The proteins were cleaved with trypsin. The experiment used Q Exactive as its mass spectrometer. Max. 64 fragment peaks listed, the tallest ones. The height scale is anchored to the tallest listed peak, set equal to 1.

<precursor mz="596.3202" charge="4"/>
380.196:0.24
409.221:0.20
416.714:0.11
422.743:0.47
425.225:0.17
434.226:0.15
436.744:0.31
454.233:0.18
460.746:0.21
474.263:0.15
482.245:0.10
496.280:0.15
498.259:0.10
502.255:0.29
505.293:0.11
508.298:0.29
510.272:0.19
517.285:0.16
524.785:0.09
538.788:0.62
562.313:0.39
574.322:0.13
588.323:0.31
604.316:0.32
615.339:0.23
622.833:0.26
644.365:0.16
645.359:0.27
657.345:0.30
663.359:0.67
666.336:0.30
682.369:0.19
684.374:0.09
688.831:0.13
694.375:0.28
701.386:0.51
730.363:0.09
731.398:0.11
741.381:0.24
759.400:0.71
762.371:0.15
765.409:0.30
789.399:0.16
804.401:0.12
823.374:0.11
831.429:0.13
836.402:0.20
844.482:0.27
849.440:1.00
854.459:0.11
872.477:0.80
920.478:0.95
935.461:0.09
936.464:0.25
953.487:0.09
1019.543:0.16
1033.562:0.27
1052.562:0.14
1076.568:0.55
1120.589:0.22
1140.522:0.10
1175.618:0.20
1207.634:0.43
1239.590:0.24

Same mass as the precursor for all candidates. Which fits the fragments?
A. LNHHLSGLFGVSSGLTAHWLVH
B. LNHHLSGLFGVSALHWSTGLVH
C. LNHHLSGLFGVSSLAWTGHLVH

Selected: C, LNHHLSGLFGVSSLAWTGHLVH. For the b and y ions, the match counts are 18 for A, 17 for B and 25 for C.

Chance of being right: 99%
Ions assigned:
- 380.20: b7++
- 409.22: internal TGHL
- 425.23: y7++
- 436.74: b8++
- 460.75: y8++
- 474.26: a4
- 502.26: b4
- 505.29: y4
- 510.27: b9++
- 517.29: y9++
- 538.79: b10++
- 562.31: y5
- 588.32: b11++
- 604.32: y11++
- 615.34: b5
- 622.83: b12-H2O++
- 645.36: y6-H2O
- 663.36: y6
- 682.37: y13++
- 731.40: a7
- 741.38: b7-H2O
- 759.40: b7
- 831.43: y7-H2O
- 844.48: a8
- 849.44: y7
- 854.46: b8-H2O
- 872.48: b8
- 920.48: y8
- 1019.54: b9
- 1033.56: y9
- 1076.57: b10
- 1120.59: y10
- 1175.62: b11
- 1207.63: y11